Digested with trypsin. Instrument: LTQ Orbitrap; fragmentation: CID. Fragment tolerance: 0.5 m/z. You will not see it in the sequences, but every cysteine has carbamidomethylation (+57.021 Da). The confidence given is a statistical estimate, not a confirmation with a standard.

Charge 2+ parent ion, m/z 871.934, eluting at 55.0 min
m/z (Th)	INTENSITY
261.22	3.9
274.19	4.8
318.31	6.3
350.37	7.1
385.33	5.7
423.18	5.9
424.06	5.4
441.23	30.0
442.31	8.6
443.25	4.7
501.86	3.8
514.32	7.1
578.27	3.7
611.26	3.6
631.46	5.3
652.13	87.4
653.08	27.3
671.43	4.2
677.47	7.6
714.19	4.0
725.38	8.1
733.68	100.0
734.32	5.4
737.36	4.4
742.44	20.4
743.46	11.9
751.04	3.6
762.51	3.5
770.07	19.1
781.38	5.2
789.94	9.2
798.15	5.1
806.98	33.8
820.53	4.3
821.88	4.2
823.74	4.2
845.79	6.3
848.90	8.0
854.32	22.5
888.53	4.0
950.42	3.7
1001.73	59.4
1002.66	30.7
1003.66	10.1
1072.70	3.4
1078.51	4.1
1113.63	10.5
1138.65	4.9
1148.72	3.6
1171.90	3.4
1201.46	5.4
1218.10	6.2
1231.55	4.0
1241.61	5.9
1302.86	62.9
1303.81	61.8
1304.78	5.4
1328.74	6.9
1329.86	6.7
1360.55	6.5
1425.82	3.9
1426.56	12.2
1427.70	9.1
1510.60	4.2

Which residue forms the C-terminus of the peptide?
Arginine [R].

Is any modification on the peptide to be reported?
No.

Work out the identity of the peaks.
b2-NH3 261.22
y3 385.33
b3-H2O 423.18
b3 441.23
b3 isotope 442.31
y4 514.32
b5-NH3 578.27
y11^2+ 652.13
y5 677.47
b6-NH3 725.38
y12^2+ 733.68
b6 742.44
b6 isotope 743.46
b8-NH3 950.42
y8 1001.73
y8 isotope 1002.66
y9 1148.72
y11 1302.86
y11 isotope 1303.81

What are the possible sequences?
NYYPGFPQVYEPLR (confident, 98%)